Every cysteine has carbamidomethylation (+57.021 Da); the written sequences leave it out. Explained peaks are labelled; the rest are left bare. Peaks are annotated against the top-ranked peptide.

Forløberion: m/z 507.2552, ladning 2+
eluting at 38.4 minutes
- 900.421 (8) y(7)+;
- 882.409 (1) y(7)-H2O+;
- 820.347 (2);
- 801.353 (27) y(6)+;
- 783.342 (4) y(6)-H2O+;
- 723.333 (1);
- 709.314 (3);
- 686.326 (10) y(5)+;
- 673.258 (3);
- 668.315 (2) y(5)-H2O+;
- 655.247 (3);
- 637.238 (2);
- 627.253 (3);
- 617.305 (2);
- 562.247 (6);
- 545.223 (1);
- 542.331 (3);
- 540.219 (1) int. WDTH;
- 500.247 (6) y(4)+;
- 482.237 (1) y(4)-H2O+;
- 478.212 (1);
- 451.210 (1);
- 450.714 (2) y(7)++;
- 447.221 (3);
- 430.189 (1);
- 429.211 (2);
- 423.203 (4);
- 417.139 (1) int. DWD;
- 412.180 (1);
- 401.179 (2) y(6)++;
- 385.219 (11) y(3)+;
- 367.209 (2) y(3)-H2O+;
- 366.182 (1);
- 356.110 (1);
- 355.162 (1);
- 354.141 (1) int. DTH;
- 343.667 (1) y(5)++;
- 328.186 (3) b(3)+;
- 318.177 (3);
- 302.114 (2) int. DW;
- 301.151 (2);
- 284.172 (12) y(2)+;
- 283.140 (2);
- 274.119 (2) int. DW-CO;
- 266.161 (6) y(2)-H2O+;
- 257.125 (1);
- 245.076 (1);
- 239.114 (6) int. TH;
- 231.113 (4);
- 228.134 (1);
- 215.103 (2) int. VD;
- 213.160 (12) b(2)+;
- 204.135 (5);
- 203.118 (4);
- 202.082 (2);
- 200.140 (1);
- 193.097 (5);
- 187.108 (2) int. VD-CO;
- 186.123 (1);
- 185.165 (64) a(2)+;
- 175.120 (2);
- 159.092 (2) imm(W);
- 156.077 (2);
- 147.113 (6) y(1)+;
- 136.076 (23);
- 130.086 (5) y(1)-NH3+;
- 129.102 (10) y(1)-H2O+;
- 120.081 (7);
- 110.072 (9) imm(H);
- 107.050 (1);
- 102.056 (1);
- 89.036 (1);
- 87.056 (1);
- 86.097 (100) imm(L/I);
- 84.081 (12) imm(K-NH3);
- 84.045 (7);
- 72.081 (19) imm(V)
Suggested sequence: IVDWDTHK - 99%
PTMs: none
Monoisotopic mass: 1012.4978 Da
Mass error: -1.9 ppm
Explained intensity: 74%
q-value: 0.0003
Protein's organism: Segatella baroniae
Observed mass: 1012.496 Da
Order not fixed by the main ion series: none

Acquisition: The biological source of the sample is Segatella baroniae B14. Recorded for this sample: strain: B14; material: cells; medium: M2-B. Enzyme used for proteolysis: trypsin. Measured on Q Exactive HF (HCD).